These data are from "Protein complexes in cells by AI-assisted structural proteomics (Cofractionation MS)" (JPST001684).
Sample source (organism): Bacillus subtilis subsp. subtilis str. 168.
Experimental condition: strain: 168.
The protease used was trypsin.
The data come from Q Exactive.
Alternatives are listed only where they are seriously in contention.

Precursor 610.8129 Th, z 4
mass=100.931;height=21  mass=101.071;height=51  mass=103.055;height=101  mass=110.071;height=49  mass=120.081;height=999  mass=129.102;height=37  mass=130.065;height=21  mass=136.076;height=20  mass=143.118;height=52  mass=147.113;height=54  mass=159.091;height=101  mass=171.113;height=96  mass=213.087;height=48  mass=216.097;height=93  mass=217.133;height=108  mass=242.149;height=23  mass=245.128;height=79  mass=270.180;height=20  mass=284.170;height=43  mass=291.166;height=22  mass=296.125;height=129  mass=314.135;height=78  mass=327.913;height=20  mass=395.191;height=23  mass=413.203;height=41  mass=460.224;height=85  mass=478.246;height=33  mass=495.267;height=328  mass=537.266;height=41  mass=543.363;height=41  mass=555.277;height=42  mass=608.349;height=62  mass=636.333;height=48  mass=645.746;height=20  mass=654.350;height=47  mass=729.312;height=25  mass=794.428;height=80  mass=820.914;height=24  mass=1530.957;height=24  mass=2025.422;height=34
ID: VAAPDTVFPFSQAESVWLPNHK
Probability correct: 90%
Lower-ranked matches: none
Modifications: none
Elemental formula: C114H166N28O32
Monoisotopic mass: 2439.2223 Da
Precursor mass error: +0.1 ppm
Share of listed intensity explained: 84%
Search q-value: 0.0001
Neutral mass: 2439.222 Da
Identified fragments: y1 = 147.113, y2 = 284.170, y4 = 495.267, y5 = 608.349, y6 = 794.428, b2 = 171.113, b3 = 242.149, b6 = 555.277, b7 = 654.350, y1-H2O = 129.102, b6-H2O = 537.266, b7-H2O = 636.333, a2 = 143.118, internal-PD = 213.087, internal-SQ = 216.097, internal-FP-CO = 217.133, internal-FP = 245.128, internal-PDT-H2O = 296.125, internal-PDT = 314.135, internal-PDTV = 413.203, immonium Q = 101.071, immonium H = 110.071, immonium F = 120.081, immonium W = 159.091